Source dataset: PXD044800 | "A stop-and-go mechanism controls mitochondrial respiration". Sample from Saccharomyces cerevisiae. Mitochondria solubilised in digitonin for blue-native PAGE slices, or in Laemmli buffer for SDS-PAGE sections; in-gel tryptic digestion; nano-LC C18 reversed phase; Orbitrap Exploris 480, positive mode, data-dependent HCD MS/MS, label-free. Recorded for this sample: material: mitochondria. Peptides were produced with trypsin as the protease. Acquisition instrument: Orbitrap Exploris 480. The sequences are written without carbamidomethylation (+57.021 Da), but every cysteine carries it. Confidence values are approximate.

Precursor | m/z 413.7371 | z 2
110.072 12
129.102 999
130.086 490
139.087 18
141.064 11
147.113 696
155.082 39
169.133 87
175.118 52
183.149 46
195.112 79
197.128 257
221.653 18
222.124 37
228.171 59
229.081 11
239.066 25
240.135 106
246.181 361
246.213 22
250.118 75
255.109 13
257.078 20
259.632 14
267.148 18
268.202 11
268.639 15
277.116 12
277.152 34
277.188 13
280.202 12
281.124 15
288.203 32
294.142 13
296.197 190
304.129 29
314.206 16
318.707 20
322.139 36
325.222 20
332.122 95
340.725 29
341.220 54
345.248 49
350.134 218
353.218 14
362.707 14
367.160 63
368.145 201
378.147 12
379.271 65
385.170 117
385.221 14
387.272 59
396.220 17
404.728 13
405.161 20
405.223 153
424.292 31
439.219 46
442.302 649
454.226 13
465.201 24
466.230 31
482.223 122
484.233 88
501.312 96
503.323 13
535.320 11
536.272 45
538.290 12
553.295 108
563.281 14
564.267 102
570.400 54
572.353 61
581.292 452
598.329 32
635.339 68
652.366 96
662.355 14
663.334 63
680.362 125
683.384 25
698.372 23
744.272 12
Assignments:
ion	m/z
y1-H2O	129.102
y1-NH3	130.086
y1	147.113
y2-H2O	228.171
y2	246.181
y3-H2O	325.222
a3	341.220
prec-H2O(2+)	404.728
prec-NH3(2+)	405.223
b4-H2O	466.230
a5	553.295
b5-H2O	563.281
b5-NH3	564.267
b5	581.292
a6	652.366
b6-H2O	662.355
b6-NH3	663.334
b6	680.362
Possible peptides:
  (fo)-IINDPVK	more likely than not, 80%
  none of these	less likely, 20%
Measured neutral mass: 825.460 Da